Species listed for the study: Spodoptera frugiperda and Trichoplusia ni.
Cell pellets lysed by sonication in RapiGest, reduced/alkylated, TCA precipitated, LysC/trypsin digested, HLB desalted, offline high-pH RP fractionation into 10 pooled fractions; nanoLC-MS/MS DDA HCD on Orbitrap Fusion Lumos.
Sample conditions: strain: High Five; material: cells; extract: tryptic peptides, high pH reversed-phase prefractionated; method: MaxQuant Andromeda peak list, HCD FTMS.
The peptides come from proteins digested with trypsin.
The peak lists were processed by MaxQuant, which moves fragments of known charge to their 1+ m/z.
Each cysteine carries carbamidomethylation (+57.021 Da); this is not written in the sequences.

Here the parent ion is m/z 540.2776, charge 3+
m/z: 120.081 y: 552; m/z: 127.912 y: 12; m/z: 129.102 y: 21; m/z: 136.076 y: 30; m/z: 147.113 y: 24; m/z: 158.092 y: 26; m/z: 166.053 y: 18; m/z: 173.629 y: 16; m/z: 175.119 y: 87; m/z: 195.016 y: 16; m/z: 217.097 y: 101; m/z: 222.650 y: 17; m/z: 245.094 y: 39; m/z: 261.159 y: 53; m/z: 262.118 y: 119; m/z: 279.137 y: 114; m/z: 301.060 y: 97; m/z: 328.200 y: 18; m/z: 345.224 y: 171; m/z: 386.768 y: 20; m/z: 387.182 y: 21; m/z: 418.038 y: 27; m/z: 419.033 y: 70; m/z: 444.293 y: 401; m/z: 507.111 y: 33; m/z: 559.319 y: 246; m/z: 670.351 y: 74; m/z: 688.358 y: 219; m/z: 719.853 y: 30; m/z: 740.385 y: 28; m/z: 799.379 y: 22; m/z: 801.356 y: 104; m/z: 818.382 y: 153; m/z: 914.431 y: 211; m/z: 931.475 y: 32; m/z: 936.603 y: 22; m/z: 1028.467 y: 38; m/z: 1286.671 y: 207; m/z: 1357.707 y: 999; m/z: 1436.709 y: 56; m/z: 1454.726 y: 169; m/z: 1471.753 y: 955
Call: FNAAREELEDVGIR (firm)
Modifications: none
Formula: C69H111N21O24
Error: -0.1 ppm
Matched intensity: 84%
Backbone bonds with an ion: 9 of 13
Precursor neutral mass: 1617.811 Da
Order not shown by the fragments: A4-E7, G12-I13
Ion assignments: 175.12 -> y1+ | 345.22 -> y3+ | 444.29 -> y4+ | 222.65 -> y4++ | 559.32 -> y5+ | 688.36 -> y6+ | 1286.67 -> y11+ | 1357.71 -> y12+ | 1471.75 -> y13+ | 262.12 -> b2+ | 818.38 -> b7+ | 158.09 -> y1-NH3+ | 328.20 -> y3-NH3+ | 670.35 -> y6-H2O+ | 1454.73 -> y13-NH3+ | 245.09 -> b2-NH3+ | 801.36 -> b7-NH3+ | 914.43 -> b8-NH3+ | 120.08 -> imm. F